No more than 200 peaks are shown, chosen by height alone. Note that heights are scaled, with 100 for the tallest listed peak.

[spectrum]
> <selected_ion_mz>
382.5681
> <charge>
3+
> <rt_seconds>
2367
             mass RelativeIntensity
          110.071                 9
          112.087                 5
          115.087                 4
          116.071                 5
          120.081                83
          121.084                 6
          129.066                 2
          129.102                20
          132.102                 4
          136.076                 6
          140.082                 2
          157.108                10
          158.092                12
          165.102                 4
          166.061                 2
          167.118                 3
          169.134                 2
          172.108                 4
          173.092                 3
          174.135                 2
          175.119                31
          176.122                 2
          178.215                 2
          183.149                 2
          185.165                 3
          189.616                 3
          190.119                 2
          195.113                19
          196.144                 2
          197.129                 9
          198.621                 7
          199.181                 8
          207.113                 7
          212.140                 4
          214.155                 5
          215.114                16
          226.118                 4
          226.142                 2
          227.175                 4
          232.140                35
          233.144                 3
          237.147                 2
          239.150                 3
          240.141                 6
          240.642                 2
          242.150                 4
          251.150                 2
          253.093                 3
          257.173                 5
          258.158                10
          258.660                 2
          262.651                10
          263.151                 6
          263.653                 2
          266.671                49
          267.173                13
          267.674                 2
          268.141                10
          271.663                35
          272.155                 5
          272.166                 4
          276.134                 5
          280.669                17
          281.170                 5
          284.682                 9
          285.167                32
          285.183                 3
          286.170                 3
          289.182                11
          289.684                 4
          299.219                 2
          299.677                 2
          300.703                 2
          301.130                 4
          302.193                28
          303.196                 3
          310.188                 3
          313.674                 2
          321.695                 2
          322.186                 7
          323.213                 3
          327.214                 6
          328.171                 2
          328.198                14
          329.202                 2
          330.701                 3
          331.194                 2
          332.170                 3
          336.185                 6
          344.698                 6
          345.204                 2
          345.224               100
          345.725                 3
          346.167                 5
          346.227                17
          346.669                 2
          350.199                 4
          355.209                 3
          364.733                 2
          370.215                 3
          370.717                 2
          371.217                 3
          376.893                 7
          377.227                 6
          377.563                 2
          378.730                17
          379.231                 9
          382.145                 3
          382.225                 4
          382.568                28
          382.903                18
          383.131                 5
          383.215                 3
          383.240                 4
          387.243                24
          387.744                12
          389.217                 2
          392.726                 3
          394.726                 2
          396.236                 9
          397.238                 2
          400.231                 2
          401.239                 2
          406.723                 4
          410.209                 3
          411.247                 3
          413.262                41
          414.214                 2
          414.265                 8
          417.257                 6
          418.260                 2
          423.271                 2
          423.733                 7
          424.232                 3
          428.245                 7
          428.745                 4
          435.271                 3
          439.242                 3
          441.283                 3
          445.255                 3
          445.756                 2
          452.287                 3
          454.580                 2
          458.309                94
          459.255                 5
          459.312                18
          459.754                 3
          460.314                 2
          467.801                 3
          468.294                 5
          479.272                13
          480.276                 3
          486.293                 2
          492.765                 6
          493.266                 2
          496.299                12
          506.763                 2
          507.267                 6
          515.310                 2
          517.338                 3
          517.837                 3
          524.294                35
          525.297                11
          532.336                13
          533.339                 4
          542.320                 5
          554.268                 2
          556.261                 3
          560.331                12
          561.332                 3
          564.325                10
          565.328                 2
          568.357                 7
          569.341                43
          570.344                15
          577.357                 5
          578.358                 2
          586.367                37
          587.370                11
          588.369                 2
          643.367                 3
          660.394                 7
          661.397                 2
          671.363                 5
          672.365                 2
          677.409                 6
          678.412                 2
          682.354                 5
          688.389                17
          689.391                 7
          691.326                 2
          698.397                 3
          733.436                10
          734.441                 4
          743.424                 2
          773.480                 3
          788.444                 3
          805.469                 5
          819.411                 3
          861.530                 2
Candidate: RQKFQILGR
How sure: 0.99
Other candidates: none
Elemental formula: C51H88N18O12
Monoisotopic mass: 1144.6829 Da
Error: -0.4 ppm
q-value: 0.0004
Species: Homo sapiens
Neutral mass: 1144.682 Da
Fragment assignments: 112.087 is immonium R-NH3; 120.081 is immonium F; 121.084 is immonium F M+1; 157.108 is y1-H2O; 158.092 is y1-NH3; 175.119 is y1; 176.122 is y1 M+1; 198.621 is b3-NH3^2; 199.181 is internal IL-CO; 214.155 is internal QI-CO; 215.114 is y2-NH3; 227.175 is internal IL; 232.140 is y2; 233.144 is y2 M+1; 242.150 is internal QI; 257.173 is a2; 268.141 is b2-NH3; 271.663 is b4-H2O^2; 272.155 is b4-NH3^2; 272.166 is b4-H2O^2 M+1; 276.134 is internal FQ; 280.669 is b4^2; 281.170 is b4^2 M+1; 285.167 is b2; 286.170 is b2 M+1; 327.214 is y3-H2O; 328.198 is y3-NH3; 329.202 is y3-NH3 M+1; 336.185 is b5-NH3^2; 344.698 is b5^2; 345.204 is b5^2 M+1; 345.224 is y3; 346.227 is y3 M+1; 376.893 is precursor-NH3^3; 377.227 is precursor-NH3^3 M+1; 377.563 is precursor-NH3^3 M+2; 382.568 is precursor^3; 382.903 is precursor^3 M+1; 383.240 is precursor^3 M+2; 389.217 is internal FQI; 392.726 is b6-NH3^2; 396.236 is b3-NH3; 397.238 is b3-NH3 M+1; 401.239 is b6^2; 413.262 is b3; 414.265 is b3 M+1; 441.283 is y4-NH3; 458.309 is y4; 459.312 is y4 M+1; 460.314 is y4 M+2; 486.293 is b8^2; 532.336 is a4; 533.339 is a4 M+1; 542.320 is b4-H2O; 560.331 is b4; 561.332 is b4 M+1; 569.341 is y5-NH3; 570.344 is y5-NH3 M+1; 586.367 is y5; 587.370 is y5 M+1; 588.369 is y5 M+2; 660.394 is a5; 661.397 is a5 M+1; 671.363 is b5-NH3; 672.365 is b5-NH3 M+1; 688.389 is b5; 689.391 is b5 M+1; 733.436 is y6; 734.441 is y6 M+1; 861.530 is y7

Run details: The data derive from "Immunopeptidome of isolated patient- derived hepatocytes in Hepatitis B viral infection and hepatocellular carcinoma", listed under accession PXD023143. The sample analysed here came from Homo sapiens. Experimental condition: extract: HLA-I bound peptides (immunoprecipitation). Note that the peptides were measured with no protease digestion. Acquired on Orbitrap Fusion Lumos with HCD.